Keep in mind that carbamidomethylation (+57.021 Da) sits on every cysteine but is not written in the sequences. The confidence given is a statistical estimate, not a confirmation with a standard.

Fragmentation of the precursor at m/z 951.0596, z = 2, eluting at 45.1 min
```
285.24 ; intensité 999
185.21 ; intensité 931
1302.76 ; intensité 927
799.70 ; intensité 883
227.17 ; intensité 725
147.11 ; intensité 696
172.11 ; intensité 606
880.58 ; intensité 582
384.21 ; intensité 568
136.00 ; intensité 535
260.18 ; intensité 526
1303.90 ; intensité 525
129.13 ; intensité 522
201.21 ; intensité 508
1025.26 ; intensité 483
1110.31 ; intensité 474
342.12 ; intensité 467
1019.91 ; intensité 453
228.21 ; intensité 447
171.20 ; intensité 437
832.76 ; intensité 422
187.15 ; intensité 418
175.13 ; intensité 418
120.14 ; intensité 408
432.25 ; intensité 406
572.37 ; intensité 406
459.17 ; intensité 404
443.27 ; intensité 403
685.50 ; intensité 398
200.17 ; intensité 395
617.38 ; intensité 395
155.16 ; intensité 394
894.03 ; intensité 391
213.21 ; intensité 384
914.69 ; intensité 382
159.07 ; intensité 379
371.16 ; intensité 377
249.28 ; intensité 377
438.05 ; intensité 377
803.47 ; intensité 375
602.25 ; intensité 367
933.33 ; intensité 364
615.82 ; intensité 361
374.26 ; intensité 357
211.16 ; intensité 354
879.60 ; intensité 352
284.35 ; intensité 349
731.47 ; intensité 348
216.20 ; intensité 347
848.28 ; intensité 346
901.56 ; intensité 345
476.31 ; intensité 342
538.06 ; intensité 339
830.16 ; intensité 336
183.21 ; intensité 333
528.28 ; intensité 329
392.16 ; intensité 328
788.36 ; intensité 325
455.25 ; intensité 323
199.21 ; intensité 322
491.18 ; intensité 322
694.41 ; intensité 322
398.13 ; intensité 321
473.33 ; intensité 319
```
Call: GNLVSKPYIDITLNLIK
How sure: 90%
Elemental formula: C88H149N21O25
Theoretical neutral mass: 1900.1033 Da
Precursor mass error: +0.7 ppm
Source protein: 3-phosphoshikimate 1-carboxyvinyltransferase (aroA, P57396)
Residues: 194-210
Measured neutral mass: 1900.105 Da
Residues whose order the peaks leave open: G1-N2, S5-K6, P7-L15
Peak labels: 129.13 = y1-H2O, 136.00 = imm Y, 147.11 = y1, 172.11 = b2, 260.18 = y2, 285.24 = b3, 384.21 = b4, 1302.76 = y11, 1303.90 = y11 13C

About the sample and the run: The material is from Buchnera aphidicola str. APS (Acyrthosiphon pisum). Recorded for this sample: strain: APS (symbiont of Acyrthosiphon pisum); material: Buchnera cells isolated from pea aphids; host: Acyrthosiphon pisum line LSR1, 4th instar. The proteins had been digested by trypsin. Data acquired on Orbitrap Fusion. Low-resolution MS/MS; allow 0.5 m/z on fragment masses.